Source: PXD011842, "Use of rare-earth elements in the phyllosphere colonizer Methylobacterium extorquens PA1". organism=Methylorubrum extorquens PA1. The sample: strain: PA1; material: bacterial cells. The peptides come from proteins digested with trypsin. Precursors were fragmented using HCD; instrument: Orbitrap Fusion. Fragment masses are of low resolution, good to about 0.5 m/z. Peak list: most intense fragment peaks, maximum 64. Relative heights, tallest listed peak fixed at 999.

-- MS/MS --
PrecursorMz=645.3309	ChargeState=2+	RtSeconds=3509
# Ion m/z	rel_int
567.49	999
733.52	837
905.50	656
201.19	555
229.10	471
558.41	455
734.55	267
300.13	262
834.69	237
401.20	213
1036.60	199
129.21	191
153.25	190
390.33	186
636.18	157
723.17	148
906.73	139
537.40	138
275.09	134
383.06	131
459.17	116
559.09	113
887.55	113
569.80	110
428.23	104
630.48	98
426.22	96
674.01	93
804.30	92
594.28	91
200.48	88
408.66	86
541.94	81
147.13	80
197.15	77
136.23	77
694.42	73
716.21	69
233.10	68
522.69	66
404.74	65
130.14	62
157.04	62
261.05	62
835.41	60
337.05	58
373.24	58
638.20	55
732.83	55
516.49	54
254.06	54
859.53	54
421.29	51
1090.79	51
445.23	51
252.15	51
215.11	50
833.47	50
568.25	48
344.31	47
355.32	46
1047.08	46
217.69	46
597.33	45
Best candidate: GVPMATPVFN[Deamidated]GAK
Confidence in the match: near certain
Other possibilities: none
Modified residues: deamidation on N10 | Chemical formula: C58H92N14O17S | Monoisotopic mass: 1288.6486 Da | Precursor error: -1.0 ppm | Explained intensity: 55% | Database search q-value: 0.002 | Protein's organism: Methylorubrum extorquens | Stretches of unproven order: G1-V2, P7-V8, G11-A12
Assigned peaks: 129.21 -> a2 or y1-H2O; 147.13 -> y1; 157.04 -> b2; 201.19 -> y2-NH3; 254.06 -> b3; 275.09 -> y3; 373.24 -> y4-NH3; 390.33 -> y4; 428.23 -> a5; 537.40 -> y5; 558.41 -> y11-H2O++; 567.49 -> y11++; 733.52 -> y7; 734.55 -> y7 isotope; 834.69 -> y8; 887.55 -> y9-H2O; 905.50 -> y9; 1036.60 -> y10